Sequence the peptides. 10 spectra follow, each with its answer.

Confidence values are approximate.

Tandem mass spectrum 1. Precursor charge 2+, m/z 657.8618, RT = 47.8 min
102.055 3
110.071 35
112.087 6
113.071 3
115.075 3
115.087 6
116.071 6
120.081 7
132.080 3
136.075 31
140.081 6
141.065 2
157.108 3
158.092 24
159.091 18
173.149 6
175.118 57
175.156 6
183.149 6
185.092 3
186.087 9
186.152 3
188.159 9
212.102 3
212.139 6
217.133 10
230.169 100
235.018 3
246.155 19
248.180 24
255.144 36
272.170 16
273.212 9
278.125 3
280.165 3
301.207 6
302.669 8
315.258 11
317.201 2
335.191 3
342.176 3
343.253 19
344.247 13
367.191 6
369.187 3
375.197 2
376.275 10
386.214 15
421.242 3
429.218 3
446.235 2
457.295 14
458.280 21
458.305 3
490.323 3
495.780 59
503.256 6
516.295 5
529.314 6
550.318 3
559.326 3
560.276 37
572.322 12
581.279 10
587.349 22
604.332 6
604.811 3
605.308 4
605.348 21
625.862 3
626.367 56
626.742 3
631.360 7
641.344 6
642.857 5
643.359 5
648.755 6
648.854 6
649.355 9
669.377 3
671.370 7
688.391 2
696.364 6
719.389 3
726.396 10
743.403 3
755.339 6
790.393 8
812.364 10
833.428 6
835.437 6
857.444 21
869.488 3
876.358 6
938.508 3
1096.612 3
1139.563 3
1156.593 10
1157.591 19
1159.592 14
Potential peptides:
* [TMT6plex]-LDNSPISSPR (high, 99%)
Fragment matches:
175.118	y1
272.170	y2
446.235	y4
280.165	y5++
743.403	y7
857.444	y8
343.253	b1
458.280	b2
572.322	b3
869.488	b6
157.108	y1-H2O
158.092	y1-NH3
255.144	y2-NH3
342.176	y3-NH3
641.344	b4-H2O
938.508	b7-H2O
315.258	a1
648.854	precursor-H2O++
649.355	precursor-NH3++
112.087	imm. R-NH3
230.169	tag ion

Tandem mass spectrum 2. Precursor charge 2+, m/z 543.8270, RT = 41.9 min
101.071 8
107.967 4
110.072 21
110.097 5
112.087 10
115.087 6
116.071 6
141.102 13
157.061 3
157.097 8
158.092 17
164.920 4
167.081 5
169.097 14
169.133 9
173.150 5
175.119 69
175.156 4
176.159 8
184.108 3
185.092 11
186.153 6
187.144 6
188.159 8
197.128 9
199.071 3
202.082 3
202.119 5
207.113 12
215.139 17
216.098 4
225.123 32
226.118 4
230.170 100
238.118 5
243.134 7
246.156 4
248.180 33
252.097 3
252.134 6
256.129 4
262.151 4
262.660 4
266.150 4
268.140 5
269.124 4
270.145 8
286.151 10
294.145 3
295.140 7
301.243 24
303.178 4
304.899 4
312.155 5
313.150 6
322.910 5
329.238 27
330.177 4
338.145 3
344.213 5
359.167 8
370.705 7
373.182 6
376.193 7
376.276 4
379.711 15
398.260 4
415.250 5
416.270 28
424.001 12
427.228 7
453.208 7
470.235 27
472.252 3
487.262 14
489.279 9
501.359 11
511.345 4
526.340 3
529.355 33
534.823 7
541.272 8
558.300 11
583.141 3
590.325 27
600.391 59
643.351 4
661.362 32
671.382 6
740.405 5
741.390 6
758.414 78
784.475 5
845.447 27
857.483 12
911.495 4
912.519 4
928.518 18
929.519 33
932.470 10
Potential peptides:
* [TMT6plex]-VSIAPSQR (high, 99%)
Fragment matches:
175.119	y1
303.178	y2
487.262	y4
558.300	y5
671.382	y6
758.414	y7
379.711	y7++
329.238	b1
416.270	b2
529.355	b3
600.391	b4
784.475	b6
158.092	y1-NH3
286.151	y2-NH3
373.182	y3-NH3
470.235	y4-NH3
541.272	y5-NH3
740.405	y7-H2O
741.390	y7-NH3
370.705	y7-H2O++
398.260	b2-H2O
511.345	b3-H2O
301.243	a1
501.359	a3
534.823	precursor-H2O++
141.102	int(AP-CO)
157.097	int(PS-CO)
167.081	int(PS-H2O)
169.097	int(AP)
185.092	int(PS)
216.098	int(SQ)
238.118	int(APS-H2O)
256.129	int(APS)
295.140	int(PSQ-H2O)
313.150	int(PSQ)
101.071	imm. Q
112.087	imm. R-NH3
230.170	tag ion

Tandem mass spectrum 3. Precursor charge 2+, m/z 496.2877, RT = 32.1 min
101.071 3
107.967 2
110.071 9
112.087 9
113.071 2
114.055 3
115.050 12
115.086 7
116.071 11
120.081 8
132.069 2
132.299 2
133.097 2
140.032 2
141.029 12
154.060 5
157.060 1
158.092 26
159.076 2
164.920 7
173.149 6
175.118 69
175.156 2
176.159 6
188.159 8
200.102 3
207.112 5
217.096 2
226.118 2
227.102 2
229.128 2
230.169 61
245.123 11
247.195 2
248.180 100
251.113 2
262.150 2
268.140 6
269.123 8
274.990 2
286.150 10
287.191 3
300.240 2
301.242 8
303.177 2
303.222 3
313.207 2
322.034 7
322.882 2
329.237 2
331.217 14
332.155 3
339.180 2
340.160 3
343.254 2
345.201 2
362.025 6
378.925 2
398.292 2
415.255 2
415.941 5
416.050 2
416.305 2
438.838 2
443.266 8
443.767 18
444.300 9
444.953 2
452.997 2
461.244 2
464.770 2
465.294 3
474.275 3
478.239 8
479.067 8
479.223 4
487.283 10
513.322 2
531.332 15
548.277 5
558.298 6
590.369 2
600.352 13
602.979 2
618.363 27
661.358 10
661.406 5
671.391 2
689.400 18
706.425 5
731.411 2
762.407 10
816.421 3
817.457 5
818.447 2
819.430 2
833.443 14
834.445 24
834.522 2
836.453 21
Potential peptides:
* [TMT6plex]-TLSSAQR (high, 99%)
Fragment matches:
175.118	y1
303.177	y2
461.244	y4
548.277	y5
661.358	y6
331.217	b1
444.300	b2
531.332	b3
618.363	b4
689.400	b5
817.457	b6
158.092	y1-NH3
286.150	y2-NH3
513.322	b3-H2O
600.352	b4-H2O
671.391	b5-H2O
303.222	a1
416.305	a2
590.369	a4
661.406	a5
487.283	precursor-H2O++
101.071	imm. Q
112.087	imm. R-NH3
230.169	tag ion

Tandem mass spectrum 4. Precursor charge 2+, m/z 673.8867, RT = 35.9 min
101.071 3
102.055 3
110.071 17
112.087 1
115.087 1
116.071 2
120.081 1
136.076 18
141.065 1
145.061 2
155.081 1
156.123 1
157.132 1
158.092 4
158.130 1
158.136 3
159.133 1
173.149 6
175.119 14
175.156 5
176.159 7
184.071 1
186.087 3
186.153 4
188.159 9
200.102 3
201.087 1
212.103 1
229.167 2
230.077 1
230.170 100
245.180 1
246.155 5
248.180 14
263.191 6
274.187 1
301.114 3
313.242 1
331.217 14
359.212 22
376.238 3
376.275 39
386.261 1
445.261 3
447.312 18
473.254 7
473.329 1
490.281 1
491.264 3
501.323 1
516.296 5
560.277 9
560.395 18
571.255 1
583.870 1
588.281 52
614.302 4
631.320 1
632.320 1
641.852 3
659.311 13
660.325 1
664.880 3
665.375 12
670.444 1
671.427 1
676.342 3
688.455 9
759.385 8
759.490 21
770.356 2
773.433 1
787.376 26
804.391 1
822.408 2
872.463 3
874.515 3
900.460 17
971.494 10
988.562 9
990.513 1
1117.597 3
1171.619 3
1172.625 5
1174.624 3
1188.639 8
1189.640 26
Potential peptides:
* [TMT6plex]-ENDAQLAK[TMT6plex] (high, 99%)
Fragment matches:
376.275	y1
447.312	y2
560.395	y3
688.455	y4
759.490	y5
874.515	y6
988.562	y7
359.212	b1
473.254	b2
588.281	b3
787.376	b5
900.460	b6
971.494	b7
670.444	y4-H2O
671.427	y4-NH3
571.255	b3-NH3
770.356	b5-NH3
331.217	a1
445.261	a2
759.385	a5
872.463	a6
664.880	precursor-H2O++
665.375	precursor-NH3++
200.102	int(AQ)
230.077	int(ND)
301.114	int(NDA)
101.071	imm. Q
102.055	imm. E
230.170	tag ion

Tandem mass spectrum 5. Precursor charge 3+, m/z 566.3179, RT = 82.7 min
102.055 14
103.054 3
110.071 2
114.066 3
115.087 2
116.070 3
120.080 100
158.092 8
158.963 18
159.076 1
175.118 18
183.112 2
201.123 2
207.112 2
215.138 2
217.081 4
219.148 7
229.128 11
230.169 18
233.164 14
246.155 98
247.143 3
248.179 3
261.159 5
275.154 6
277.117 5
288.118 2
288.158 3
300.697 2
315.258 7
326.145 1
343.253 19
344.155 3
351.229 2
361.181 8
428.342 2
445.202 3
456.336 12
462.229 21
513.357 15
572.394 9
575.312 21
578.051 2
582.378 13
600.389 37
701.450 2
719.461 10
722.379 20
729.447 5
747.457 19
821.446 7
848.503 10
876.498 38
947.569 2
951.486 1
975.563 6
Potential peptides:
* [TMT6plex]-LLGSFEVFITDAR (high, 99%)
Fragment matches:
175.118	y1
246.155	y2
361.181	y3
462.229	y4
575.312	y5
288.158	y5++
722.379	y6
821.446	y7
343.253	b1
456.336	b2
513.357	b3
600.389	b4
747.457	b5
876.498	b6
975.563	b7
158.092	y1-NH3
229.128	y2-NH3
344.155	y3-NH3
445.202	y4-NH3
582.378	b4-H2O
729.447	b5-H2O
315.258	a1
428.342	a2
572.394	a4
719.461	a5
848.503	a6
947.569	a7
215.138	int(IT)
217.081	int(TD)
219.148	int(VF-CO)
233.164	int(FI-CO)
247.143	int(VF)
261.159	int(FI)
277.117	int(FE)
288.118	int(TDA)
102.055	imm. E
120.080	imm. F
230.169	tag ion

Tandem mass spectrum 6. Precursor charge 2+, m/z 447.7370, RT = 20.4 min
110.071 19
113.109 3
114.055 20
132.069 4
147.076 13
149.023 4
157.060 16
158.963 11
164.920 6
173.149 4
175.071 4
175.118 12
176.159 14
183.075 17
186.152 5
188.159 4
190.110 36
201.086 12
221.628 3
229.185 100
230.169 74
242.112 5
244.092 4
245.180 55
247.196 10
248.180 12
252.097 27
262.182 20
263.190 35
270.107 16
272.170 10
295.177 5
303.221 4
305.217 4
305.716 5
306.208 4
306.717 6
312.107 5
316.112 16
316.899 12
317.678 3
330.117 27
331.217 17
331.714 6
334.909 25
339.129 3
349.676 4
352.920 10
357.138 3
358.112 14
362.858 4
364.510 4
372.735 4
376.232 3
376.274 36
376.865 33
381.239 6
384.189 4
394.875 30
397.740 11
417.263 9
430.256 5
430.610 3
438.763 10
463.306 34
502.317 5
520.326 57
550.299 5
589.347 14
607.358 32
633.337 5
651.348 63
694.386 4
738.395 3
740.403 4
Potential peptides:
* [Acetyl]-ASSSGSK[TMT6plex] (high, 99%)
Fragment matches:
376.274	y1
463.306	y2
520.326	y3
607.358	y4
694.386	y5
114.055	b1
201.086	b2
502.317	y3-H2O
589.347	y4-H2O
295.177	y4-H2O++
183.075	b2-H2O
270.107	b3-H2O
357.138	b4-H2O
230.169	tag ion

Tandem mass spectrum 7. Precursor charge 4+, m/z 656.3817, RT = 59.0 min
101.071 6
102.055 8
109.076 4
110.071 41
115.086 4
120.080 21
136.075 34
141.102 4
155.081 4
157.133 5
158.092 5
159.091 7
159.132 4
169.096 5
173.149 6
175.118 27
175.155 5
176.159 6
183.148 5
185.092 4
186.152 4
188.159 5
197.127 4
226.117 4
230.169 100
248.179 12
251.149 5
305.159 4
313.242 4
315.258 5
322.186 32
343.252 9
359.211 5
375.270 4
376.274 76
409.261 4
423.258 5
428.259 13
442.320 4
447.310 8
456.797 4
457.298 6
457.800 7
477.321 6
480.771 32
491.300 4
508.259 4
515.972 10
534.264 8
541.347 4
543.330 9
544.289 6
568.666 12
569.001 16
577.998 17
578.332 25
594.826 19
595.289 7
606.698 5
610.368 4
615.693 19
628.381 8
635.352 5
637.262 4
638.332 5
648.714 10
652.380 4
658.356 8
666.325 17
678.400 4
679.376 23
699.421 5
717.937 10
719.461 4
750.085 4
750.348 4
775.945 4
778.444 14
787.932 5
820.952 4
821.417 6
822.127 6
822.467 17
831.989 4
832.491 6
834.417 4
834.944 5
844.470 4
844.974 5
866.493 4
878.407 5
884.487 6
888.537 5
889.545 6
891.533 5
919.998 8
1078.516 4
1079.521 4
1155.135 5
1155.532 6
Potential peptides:
* [TMT6plex]-EK[TMT6plex]EDLDK[TMT6plex]WIVTSDK[TMT6plex] (high, 99%)
Fragment matches:
376.274	y1
491.300	y2
578.332	y3
679.376	y4
778.444	y5
891.533	y6
717.937	y8++
831.989	y10++
359.211	b1
423.258	b3++
480.771	b4++
594.826	b6++
515.972	b7+++
866.493	b8++
577.998	b8+++
615.693	b9+++
648.714	b10+++
102.055	imm. E
159.091	imm. W
230.169	tag ion
832.491	y10++ 13C

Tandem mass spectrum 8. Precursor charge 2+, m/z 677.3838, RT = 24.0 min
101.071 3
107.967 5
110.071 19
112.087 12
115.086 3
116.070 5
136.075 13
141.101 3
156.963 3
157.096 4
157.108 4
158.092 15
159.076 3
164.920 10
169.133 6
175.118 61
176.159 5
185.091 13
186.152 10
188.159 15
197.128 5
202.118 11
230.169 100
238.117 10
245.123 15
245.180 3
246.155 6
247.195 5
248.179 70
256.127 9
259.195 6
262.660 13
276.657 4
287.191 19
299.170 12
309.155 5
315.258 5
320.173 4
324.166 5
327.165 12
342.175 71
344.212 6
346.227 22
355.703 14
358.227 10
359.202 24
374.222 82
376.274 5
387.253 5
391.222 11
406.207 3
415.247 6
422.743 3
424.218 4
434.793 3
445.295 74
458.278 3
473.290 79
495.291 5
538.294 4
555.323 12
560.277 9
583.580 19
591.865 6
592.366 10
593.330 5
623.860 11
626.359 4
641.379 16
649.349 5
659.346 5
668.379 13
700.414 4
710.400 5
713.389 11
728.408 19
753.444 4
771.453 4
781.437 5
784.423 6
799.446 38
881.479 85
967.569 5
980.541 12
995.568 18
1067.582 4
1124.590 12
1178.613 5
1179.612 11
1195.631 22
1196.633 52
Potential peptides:
* [TMT6plex]-GSVPASAPVPSR (high, 99%)
Fragment matches:
175.118	y1
359.202	y3
555.323	y5
626.359	y6
713.389	y7
784.423	y8
881.479	y9
980.541	y10
1067.582	y11
287.191	b1
374.222	b2
473.290	b3
641.379	b5
728.408	b6
799.446	b7
995.568	b9
157.108	y1-H2O
158.092	y1-NH3
245.123	y2-NH3
342.175	y3-NH3
538.294	y5-NH3
710.400	b6-H2O
781.437	b7-H2O
259.195	a1
346.227	a2
445.295	a3
700.414	a6
771.453	a7
967.569	a9
668.379	precursor-H2O++
157.096	int(PS-CO)
159.076	int(AS)
169.133	int(VP-CO)
185.091	int(PS)
197.128	int(VP)
238.117	int(PAS-H2O)
256.127	int(PAS)
327.165	int(PASA)
424.218	int(PASAP)
112.087	imm. R-NH3
230.169	tag ion

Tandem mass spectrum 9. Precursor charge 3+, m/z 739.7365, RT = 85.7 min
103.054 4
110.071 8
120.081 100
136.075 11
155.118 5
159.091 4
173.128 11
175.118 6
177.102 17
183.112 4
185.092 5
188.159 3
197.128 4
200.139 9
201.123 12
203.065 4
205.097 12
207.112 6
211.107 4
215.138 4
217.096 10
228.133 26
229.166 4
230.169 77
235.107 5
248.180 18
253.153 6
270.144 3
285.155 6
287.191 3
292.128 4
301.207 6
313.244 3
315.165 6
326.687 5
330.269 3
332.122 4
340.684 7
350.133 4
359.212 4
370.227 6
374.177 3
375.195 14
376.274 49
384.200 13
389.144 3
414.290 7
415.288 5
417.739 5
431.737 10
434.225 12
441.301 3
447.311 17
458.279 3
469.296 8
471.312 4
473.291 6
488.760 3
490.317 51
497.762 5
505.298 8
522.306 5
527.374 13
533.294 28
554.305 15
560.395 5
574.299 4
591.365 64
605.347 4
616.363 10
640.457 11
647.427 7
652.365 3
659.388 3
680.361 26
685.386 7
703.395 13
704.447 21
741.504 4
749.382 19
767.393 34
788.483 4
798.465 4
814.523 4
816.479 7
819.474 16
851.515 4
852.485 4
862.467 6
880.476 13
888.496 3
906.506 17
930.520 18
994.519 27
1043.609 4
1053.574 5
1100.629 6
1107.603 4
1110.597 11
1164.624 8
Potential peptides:
* [TMT6plex]-GM[Oxidation]VFSINLGFSDLTNK[TMT6plex] (high, 99%)
Fragment matches:
376.274	y1
490.317	y2
591.365	y3
704.447	y4
819.474	y5
906.506	y6
1053.574	y7
1110.597	y8
287.191	b1
434.225	b2
533.294	b3
680.361	b4
767.393	b5
880.476	b6
994.519	b7
1107.603	b8
1164.624	b9
473.291	y2-NH3
888.496	y6-H2O
370.227	b2-CH4SO
469.296	b3-CH4SO
616.363	b4-CH4SO
703.395	b5-CH4SO
749.382	b5-H2O
816.479	b6-CH4SO
862.467	b6-H2O
930.520	b7-CH4SO
1043.609	b8-CH4SO
1100.629	b9-CH4SO
505.298	a3
652.365	a4
852.485	a6
173.128	int(SI-CO)
177.102	int(GF-CO)
183.112	int(SI-H2O)
197.128	int(LT-H2O)
200.139	int(IN-CO)
201.123	int(SI)
203.065	int(SD)
205.097	int(GF)
207.112	int(FS-CO)
215.138	int(LT)
217.096	int(FS-H2O)
228.133	int(IN)
235.107	int(FS)
285.155	int(NLG)
292.128	int(GFS)
315.165	int(SIN)
332.122	int(FSD-H2O)
350.133	int(FSD)
120.081	imm. F
230.169	tag ion

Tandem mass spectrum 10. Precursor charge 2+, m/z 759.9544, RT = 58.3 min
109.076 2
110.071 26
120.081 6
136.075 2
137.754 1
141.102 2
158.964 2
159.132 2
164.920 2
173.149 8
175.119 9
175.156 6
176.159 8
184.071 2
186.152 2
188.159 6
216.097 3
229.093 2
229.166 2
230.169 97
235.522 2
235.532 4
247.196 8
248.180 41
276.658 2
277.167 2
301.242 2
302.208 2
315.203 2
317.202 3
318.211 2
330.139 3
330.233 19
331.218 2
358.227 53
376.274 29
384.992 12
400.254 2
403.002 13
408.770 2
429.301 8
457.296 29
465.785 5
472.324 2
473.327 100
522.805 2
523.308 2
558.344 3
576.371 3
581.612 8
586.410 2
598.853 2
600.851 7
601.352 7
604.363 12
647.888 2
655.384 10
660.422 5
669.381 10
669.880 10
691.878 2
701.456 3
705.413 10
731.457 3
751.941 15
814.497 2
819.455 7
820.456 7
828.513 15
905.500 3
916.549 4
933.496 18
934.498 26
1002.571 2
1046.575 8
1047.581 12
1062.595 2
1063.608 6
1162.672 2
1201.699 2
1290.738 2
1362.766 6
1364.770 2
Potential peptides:
* [TMT6plex]-QVFTNNIPK[TMT6plex] (high, 99%)
Fragment matches:
376.274	y1
473.327	y2
586.410	y3
814.497	y5
358.227	b1
457.296	b2
604.363	b3
705.413	b4
819.455	b5
933.496	b6
1046.575	b7
522.805	y7-H2O++
330.233	a1
429.301	a2
576.371	a3
905.500	a6
216.097	int(TN)
229.093	int(NN)
330.139	int(TNN)
120.081	imm. F
230.169	tag ion
523.308	y7-H2O++ 13C

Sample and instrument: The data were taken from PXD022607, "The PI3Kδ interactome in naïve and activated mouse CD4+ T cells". This sample is of Mus musculus origin. Conditions of this sample: material: CD4+ T cell blasts; extract: streptavidin affinity purification; mixed: p110δ-AviTag vs control pull-down, unstimulated vs TCR-stimulated. Digestion: trypsin. Spectra were acquired by HCD fragmentation; the instrument was Q Exactive Plus.